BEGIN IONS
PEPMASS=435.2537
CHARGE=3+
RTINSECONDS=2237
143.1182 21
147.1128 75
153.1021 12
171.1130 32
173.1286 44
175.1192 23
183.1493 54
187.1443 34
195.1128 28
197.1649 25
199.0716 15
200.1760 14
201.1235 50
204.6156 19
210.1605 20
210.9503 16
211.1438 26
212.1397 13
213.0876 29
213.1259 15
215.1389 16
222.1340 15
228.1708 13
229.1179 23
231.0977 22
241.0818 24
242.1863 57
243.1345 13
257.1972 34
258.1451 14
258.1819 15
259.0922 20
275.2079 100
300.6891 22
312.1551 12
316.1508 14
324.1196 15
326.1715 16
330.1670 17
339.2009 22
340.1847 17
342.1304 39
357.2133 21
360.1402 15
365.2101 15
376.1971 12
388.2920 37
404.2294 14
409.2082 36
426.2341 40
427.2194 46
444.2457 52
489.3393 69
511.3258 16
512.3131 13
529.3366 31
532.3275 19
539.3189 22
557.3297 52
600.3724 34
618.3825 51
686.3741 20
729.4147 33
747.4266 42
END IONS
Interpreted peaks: y1 (147.1128), y2 (275.2079), y3 (388.2920), y4 (489.3393), y5 (618.3825), y6 (747.4266), b2 (228.1708), b3 (357.2133), b4 (444.2457), b5 (557.3297), b6 (686.3741), y2-18 (257.1972), y2-17 (258.1819), y5-18 (600.3724), y5-18^2 (300.6891), y6-18 (729.4147), y6-18^2 (365.2101), b2-18 (210.1605), b2-17 (211.1438), b3-18 (339.2009), b3-17 (340.1847), b4-18 (426.2341), b4-17 (427.2194), b5-18 (539.3189), a2 (200.1760), a5 (529.3366), int SL-28 (173.1286), int TL-28 (187.1443), int SL (201.1235), int ET-18 (213.0876), int TL (215.1389), int VE (229.1179), int ET (231.0977), int EE-18 (241.0818), int LK (242.1863), int LE (243.1345), int EE (259.0922), int ESL-18 (312.1551), int VES (316.1508), int ESL (330.1670), int EET-18 (342.1304), int EET (360.1402)
Proposed peptide: KVESLEETLKK
Posterior probability: 99%
Mods: none
Calculated mass: 1302.7395 Da
Mass error: -0.2 ppm
Intensity explained: 75%
Backbone bonds with an ion: 9 of 10
Source protein: Prostaglandin reductase 1 (PTGR1, A0A9L0S2F1)
Taxon: Equus caballus
Observed mass: 1302.739 Da
Order taken from the database: K1-V2

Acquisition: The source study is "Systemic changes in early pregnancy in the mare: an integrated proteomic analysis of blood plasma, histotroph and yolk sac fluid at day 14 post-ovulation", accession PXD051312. This sample is of Equus caballus origin. For digestion, trypsin was used. Fragmentation | HCD.